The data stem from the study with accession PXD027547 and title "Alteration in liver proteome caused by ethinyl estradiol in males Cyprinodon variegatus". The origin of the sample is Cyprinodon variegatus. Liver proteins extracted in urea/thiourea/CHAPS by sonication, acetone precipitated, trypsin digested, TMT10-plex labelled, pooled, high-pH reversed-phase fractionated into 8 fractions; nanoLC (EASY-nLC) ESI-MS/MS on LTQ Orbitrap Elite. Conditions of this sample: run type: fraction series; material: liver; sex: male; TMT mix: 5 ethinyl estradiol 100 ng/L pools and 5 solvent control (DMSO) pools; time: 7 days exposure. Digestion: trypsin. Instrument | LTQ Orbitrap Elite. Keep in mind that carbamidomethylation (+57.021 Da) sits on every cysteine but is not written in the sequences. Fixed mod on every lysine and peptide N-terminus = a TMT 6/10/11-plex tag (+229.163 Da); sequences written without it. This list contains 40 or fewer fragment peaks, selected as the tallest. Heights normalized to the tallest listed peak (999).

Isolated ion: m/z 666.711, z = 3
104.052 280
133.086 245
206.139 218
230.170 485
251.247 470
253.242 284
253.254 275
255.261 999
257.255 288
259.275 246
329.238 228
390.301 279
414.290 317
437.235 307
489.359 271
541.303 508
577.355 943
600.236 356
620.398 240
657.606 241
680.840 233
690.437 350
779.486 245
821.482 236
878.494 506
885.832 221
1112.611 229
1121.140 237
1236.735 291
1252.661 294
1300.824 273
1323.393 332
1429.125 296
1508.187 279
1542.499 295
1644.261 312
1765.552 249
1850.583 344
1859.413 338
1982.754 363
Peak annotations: b3 (577.355), b6 (878.494), intact tag (230.170), b4 (690.437), b2 (414.290), imm M (104.052), y2 (489.359), y3 (620.398), b5 (821.482)
Peptide: IAYLMGLNSADMLK [0.99]
Modifications: only the fixed ones; Elemental formula: C84[13C]8H154N18[15N]2O24S2; Calculated monoisotopic mass: 1997.1095 Da; Explained intensity: 27%; Bond coverage: 7 of 13; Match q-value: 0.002; Observed mass: 1997.111 Da; Order not shown by the fragments: I1-A2, L7-D11, L13-K14